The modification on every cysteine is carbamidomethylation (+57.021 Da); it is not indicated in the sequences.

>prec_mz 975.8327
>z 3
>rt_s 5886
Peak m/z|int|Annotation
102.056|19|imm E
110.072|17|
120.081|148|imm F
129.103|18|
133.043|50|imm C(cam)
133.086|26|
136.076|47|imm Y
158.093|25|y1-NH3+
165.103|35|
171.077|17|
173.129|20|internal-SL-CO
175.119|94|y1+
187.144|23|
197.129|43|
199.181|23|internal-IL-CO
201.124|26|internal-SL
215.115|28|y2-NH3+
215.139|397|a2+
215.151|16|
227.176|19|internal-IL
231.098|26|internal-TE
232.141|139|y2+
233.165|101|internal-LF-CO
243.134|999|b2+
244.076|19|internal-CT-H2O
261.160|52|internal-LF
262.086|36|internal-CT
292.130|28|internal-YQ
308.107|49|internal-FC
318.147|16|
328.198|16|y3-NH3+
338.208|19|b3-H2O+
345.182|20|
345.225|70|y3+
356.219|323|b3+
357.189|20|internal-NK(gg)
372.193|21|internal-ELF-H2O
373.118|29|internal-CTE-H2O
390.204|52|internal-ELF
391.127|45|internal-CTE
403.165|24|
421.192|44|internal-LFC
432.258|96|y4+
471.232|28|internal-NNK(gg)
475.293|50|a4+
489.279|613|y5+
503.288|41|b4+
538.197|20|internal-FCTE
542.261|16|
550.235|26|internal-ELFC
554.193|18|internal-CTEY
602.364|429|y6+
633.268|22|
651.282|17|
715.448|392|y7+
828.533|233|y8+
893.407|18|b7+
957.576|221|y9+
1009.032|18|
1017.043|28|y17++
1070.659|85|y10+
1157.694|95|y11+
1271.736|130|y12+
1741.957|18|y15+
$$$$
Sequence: IELFCTEYQNNK(gg)NSLEILLGSIGR
Match confidence: near certain
PTMs: a diglycine remnant of ubiquitin on K12
Molecular formula: C127H205N35O42S
Calculated mass: 2924.4702 Da
Explained intensity: 94%
Backbone bonds with an ion: 17 of 23
From protein: COMM domain-containing protein 3 (COMMD3, Q9UBI1)
Stretches of unproven order: I1-E2, C5-E7, Y8-Q9, N10-K12

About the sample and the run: The sample was taken from Homo sapiens. The sample: strain: U2OS; material: cells; treatment: MG132 (proteasome inhibitor); dose: 10 µM; time: 4 h; medium: DMEM with 10% fetal bovine serum; extract: diGly (K-ε-GG) antibody enrichment; fraction: pool P2. Cleavage enzyme: trypsin. The instrument was Q Exactive, and the fragmentation method was HCD.